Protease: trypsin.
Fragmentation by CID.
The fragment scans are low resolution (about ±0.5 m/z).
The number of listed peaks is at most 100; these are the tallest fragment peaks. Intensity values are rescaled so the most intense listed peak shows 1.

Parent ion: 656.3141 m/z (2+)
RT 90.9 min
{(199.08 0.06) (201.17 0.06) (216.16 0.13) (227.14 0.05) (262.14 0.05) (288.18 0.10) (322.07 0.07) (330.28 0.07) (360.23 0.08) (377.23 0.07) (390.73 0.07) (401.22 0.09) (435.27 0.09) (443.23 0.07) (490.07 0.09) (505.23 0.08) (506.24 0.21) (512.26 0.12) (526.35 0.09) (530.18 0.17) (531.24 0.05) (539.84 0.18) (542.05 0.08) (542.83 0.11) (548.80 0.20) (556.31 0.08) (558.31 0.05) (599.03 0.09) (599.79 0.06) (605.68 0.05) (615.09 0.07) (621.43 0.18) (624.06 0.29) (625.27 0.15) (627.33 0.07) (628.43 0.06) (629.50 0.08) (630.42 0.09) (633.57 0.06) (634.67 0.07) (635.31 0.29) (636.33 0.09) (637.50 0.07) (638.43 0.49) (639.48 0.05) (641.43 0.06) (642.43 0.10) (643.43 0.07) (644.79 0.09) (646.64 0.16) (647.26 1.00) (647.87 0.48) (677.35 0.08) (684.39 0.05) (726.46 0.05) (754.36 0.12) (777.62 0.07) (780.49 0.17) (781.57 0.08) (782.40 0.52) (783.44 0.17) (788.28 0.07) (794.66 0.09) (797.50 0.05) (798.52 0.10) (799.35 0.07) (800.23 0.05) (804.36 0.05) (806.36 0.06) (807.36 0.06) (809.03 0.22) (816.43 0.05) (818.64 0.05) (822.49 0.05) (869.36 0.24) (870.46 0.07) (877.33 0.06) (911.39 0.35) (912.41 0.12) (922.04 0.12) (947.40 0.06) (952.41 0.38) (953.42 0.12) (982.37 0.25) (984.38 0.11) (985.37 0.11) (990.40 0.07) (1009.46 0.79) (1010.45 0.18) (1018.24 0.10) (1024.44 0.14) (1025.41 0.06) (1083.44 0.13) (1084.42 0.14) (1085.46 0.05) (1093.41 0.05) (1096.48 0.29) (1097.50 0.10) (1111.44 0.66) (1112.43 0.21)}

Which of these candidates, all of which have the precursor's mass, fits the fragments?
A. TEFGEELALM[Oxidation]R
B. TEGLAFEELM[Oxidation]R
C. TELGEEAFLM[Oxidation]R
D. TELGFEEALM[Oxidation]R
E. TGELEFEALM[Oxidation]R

It's E: TGELEFEALM[Oxidation]R. Matching the b and y ions to the spectrum gives 7 for A, 10 for B, 9 for C, 11 for D and 16 for E.

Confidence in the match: firm
Assignments: 322.07 = y2, 435.27 = y3, 506.24 = y4, 635.31 = y5, 782.40 = y6, 911.39 = y7, 1024.44 = y8, 288.18 = b3, 401.22 = b4, 530.18 = b5, 677.35 = b6, 806.36 = b7, 877.33 = b8, 990.40 = b9, 512.26 = b5-H2O, 788.28 = b7-H2O, 647.26 = precursor-H2O++, 531.24 = b5 M+1, 636.33 = y5 M+1, 783.44 = y6 M+1, 912.41 = y7 M+1, 1025.41 = y8 M+1